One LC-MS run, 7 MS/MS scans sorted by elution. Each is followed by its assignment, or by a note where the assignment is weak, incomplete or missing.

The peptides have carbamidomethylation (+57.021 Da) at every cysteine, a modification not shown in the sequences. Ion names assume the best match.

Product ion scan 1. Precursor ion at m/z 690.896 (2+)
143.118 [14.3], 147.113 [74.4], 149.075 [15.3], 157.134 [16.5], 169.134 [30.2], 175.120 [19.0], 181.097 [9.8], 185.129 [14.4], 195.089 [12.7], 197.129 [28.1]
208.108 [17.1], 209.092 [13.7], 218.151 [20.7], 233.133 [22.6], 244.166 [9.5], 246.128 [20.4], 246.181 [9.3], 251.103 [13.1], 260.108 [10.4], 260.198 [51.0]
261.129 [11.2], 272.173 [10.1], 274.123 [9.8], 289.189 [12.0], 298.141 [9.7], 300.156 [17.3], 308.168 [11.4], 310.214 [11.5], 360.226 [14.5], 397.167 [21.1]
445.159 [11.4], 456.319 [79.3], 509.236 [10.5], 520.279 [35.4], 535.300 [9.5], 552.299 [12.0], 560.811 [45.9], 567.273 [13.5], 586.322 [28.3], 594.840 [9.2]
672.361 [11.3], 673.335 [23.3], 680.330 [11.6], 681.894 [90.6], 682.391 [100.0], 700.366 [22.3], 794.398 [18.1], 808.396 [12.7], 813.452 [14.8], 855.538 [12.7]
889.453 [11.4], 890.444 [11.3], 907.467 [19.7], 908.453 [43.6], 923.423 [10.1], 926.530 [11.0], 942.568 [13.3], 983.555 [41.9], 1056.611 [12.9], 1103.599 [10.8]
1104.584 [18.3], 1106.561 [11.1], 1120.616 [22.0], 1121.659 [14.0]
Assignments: y1 +K at 147.113; y2 +L at 260.198; y4 +PV at 456.319; y8 at 855.538; y9 +S at 942.568; y10 +N at 1056.611; b2-H2O at 208.108; b2-NH3 at 209.092; b5-NH3 at 509.236; b8-H2O at 808.396; b9-H2O at 907.467; b9-NH3 at 908.453; b11-H2O at 1103.599; b11-NH3 at 1104.584; b11-H2O^2+ at 552.299; parent-H2O^2+ at 681.894; parent-NH3^2+ at 682.391; internal-PV-CO at 169.134; internal-PV at 197.129; internal-PVL at 310.214
Possible sequences:
  QPVNSGDKVPVLK | 99%

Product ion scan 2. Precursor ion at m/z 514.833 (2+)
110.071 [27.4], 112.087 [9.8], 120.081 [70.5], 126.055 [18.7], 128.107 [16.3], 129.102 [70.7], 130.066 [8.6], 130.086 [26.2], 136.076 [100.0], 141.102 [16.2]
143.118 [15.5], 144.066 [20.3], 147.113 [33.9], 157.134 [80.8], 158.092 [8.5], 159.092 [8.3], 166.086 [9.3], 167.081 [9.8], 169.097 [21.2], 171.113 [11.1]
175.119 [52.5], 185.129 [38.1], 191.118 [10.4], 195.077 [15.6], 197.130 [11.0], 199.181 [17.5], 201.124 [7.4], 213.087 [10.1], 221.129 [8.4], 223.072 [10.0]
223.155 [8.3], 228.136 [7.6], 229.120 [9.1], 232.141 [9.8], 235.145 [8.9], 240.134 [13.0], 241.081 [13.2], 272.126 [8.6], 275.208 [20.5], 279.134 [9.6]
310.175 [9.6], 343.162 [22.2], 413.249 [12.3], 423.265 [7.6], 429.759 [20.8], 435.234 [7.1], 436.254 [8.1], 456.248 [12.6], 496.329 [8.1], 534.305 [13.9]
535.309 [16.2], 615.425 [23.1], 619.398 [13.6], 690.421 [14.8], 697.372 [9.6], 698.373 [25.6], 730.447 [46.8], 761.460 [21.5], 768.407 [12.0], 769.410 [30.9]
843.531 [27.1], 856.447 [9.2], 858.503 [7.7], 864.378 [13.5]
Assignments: y1 +K at 147.113; y2 +K at 275.208; y6 at 615.425; y7 +D at 730.447; y8 +I at 843.531; b2 +AL at 185.129; y1-H2O at 129.102; y1-NH3 at 130.086; a2 at 157.134; internal-VGA at 228.136; internal-DVG at 272.126; internal-DVGA at 343.162
Possible sequences:
  ALIDVGAIKK as its M+1 isotope | 99%

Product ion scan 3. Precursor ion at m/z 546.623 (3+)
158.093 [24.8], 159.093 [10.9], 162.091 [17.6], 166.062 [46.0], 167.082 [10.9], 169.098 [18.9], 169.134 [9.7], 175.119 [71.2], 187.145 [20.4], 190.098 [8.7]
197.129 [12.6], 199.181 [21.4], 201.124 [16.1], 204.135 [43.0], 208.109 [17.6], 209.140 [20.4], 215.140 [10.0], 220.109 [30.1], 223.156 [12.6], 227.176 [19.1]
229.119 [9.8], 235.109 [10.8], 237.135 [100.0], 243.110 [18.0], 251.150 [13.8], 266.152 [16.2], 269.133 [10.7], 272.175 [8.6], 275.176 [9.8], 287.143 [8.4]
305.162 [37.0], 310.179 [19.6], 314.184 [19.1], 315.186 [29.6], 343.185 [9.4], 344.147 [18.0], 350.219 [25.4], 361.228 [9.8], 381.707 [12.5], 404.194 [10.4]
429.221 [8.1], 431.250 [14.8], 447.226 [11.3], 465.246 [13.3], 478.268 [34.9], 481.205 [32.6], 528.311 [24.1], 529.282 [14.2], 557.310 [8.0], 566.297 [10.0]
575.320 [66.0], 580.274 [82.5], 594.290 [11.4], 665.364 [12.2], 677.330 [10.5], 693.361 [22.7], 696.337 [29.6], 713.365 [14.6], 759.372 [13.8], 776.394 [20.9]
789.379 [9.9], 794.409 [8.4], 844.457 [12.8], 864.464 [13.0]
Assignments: y2 +YK at 310.179; y4 +PA at 478.268; y5 +P at 575.320; y8 +LSS[-18.0106] at 844.457; b2 +VH at 237.135; b3 +I at 350.219; b4 +D at 465.246; b5 +D at 580.274; b6 +I at 693.361; b7 +T at 794.409; y7-H2O at 713.365; b7-H2O at 776.394; a2 at 209.140; a6 at 665.364; internal-PPA at 266.152; internal-IDD at 344.147; internal-HIDD at 481.205
Possible sequences:
  VHIDDITLSS[-18.0106]PPAYK | 45%
  VHIDDITLS[-18.0106]SPPAYK | 45%
Same sequence; the site is what is uncertain.

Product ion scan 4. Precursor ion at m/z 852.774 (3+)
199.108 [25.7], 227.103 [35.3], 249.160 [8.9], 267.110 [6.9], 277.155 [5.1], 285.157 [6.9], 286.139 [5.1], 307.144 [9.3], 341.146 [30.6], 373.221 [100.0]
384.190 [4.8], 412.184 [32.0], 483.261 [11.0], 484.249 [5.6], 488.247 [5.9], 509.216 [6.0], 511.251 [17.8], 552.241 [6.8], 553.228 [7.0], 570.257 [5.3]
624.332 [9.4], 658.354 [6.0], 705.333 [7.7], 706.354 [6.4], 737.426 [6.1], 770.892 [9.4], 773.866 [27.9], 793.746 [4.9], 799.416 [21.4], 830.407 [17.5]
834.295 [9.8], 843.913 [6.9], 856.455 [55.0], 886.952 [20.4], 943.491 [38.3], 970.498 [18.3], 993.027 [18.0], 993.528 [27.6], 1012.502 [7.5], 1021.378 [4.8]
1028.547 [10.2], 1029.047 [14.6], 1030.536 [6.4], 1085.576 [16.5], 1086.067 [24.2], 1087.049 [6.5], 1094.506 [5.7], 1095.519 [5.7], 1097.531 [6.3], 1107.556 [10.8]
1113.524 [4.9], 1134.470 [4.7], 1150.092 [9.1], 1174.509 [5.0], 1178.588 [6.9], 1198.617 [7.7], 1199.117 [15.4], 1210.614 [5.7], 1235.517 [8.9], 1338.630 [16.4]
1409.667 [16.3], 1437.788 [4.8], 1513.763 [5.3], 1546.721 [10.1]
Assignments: y3 +PTR at 373.221; y4 +D at 488.247; y6 +GI at 658.354; y8 +PT at 856.455; y9 +N at 970.498; y10 +H at 1107.556; y11 +A at 1178.588; y12 +C at 1338.630; y13 +A at 1409.667; y13^2+ at 705.333; y14 +H at 1546.721; y14^2+ at 773.866; y15^2+ +L at 830.407; y16^2+ +L at 886.952; y17^2+ +I at 943.491; y18^2+ +V at 993.027; y19^2+ +A at 1028.547; y20^2+ +N at 1085.576; y21^2+ +E at 1150.092; y22^2+ +P at 1198.617; y22^3+ at 799.416; b6 at 570.257; b6-H2O at 552.241; b6-NH3 at 553.228; internal-PT at 199.108; internal-PE at 227.103; internal-NAV at 285.157; internal-GID at 286.139; internal-PEN at 341.146; internal-APEN at 412.184; internal-PENAV at 511.251; y18^2+ iso1 at 993.528; y19^2+ iso1 at 1029.047; y22^2+ iso1 at 1199.117
Possible sequences:
  SAPENAVILLHACAHNPTGIDPTR as its M+2 isotope | 99%

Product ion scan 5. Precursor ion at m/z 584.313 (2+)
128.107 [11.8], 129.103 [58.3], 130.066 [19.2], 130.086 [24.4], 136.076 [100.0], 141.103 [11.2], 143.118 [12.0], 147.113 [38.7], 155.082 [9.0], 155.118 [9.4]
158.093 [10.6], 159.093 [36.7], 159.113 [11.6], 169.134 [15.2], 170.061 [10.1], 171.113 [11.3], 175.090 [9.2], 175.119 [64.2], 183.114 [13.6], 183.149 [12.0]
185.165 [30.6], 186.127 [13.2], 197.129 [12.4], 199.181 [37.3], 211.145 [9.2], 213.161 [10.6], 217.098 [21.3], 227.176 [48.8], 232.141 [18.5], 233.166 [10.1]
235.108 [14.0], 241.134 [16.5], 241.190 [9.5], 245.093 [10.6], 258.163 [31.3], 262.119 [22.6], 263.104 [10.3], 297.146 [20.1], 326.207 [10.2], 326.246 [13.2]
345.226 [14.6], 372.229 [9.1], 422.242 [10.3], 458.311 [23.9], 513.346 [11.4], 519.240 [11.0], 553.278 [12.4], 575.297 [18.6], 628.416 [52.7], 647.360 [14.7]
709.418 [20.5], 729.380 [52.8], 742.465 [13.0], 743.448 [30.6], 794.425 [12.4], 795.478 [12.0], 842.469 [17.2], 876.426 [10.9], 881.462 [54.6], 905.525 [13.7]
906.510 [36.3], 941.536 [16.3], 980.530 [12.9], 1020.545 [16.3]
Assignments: y1 +R at 175.119; y2 +G at 232.141; y3 +I at 345.226; y4 +L at 458.311; y6 +GL at 628.416; y7 +N[+0.9840] at 743.448; y7^2+ at 372.229; y8 +Y at 906.510; y9 +N at 1020.545; b2 +FN at 262.119; y1-NH3 at 158.093; b2-NH3 at 245.093; immonium Y at 136.076
Possible sequences:
  FNYN[+0.9840]GLLIGR | 98%

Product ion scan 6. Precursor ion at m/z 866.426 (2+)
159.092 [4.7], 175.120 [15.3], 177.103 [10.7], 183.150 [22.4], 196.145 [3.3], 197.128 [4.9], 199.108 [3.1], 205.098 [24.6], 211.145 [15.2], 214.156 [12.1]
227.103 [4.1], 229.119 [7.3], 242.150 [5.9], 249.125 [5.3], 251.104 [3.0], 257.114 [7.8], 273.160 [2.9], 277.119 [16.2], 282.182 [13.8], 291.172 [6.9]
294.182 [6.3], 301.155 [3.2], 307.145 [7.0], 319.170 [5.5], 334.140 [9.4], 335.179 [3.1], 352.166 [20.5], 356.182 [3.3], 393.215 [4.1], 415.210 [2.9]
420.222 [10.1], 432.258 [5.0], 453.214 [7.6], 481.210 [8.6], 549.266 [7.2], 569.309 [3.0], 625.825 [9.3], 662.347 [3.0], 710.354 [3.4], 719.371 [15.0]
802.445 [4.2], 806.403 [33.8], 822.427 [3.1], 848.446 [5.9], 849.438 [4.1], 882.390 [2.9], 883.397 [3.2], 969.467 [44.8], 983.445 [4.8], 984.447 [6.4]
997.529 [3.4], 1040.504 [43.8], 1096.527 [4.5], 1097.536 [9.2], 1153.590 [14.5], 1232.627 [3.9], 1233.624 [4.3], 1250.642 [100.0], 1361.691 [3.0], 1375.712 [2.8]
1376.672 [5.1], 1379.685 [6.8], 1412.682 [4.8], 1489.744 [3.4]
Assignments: y1 +R at 175.120; y3 +GS at 319.170; y4 +T at 420.222; y5 +E at 549.266; y6 +L at 662.347; y7 +G at 719.371; y8 +S at 806.403; y9 +Y at 969.467; y10 +A at 1040.504; y11 +L at 1153.590; y12 +P at 1250.642; y12^2+ at 625.825; y13 +E at 1379.685; b2 +FG at 205.098; b3 +F at 352.166; b4 +E at 481.210; b13 at 1412.682; y12-H2O at 1232.627; y12-NH3 at 1233.624; a2 at 177.103; a4 at 453.214; internal-PL-CO at 183.150; internal-EP-CO at 199.108; internal-PL at 211.145; internal-EP at 227.103; internal-FE-CO at 249.125; internal-YS at 251.104; internal-FE at 277.119; internal-PLA at 282.182; internal-GFE at 334.140
Possible sequences:
  FGFEPLAYSGLETGSR as its M+1 isotope | 99%

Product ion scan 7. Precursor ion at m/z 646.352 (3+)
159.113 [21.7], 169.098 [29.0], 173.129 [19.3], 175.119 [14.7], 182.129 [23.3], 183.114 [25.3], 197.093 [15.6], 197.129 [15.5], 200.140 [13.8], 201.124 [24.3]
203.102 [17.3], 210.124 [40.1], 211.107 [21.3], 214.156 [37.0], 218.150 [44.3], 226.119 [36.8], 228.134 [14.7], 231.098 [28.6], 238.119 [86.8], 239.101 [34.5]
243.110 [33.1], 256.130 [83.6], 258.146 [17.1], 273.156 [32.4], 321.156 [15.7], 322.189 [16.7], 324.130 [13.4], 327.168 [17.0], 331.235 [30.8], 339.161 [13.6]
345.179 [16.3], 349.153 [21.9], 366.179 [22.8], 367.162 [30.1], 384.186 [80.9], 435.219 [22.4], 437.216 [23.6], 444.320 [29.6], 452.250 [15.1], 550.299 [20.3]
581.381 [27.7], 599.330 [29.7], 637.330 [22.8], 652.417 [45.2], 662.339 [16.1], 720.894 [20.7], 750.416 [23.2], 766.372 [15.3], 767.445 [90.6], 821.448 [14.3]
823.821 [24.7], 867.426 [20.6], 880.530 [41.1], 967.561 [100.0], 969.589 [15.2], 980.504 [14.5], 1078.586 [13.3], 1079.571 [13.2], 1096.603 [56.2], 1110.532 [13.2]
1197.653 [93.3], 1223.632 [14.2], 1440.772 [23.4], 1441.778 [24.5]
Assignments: y2 +AK at 218.150; y3 +L at 331.235; y4 +L at 444.320; y5 +H at 581.381; y6 +A at 652.417; y7 +D at 767.445; y8 +I at 880.530; y9 +S at 967.561; y10 +E at 1096.603; y11 +T at 1197.653; y11^2+ at 599.330; y14 +GSV at 1440.772; y14^2+ at 720.894; b2 +[+42.0106]-VN at 256.130; b3 +Q at 384.186; y2-H2O at 200.140; y2-NH3 at 201.124; y7-NH3 at 750.416; y10-H2O at 1078.586; y10-NH3 at 1079.571; b2-H2O at 238.119; b2-NH3 at 239.101; b3-H2O at 366.179; b3-NH3 at 367.162; a2 at 228.134; internal-TE-CO at 203.102; internal-TE at 231.098; internal-NQ at 243.110; internal-IGS at 258.146; internal-AHL at 322.189; internal-DAH at 324.130; internal-GSVT at 345.179; internal-IDAH at 437.216; y14 iso1 at 1441.778
Possible sequences:
  [+42.0106]-VNQIGSVTESIDAHLLAK | 50%

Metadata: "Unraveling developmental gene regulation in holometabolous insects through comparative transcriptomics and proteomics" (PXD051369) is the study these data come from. Source organism: Bombyx mori. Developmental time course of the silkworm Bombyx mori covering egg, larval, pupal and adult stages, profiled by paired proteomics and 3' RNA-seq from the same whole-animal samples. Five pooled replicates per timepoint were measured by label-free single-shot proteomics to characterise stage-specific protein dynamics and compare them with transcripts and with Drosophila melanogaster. Recorded for this sample: material: whole animal; time: pupa, day 3 post-pupation; stage: pupa. Enzyme: trypsin. Spectra from Orbitrap Exploris 480, fragmentation method HCD.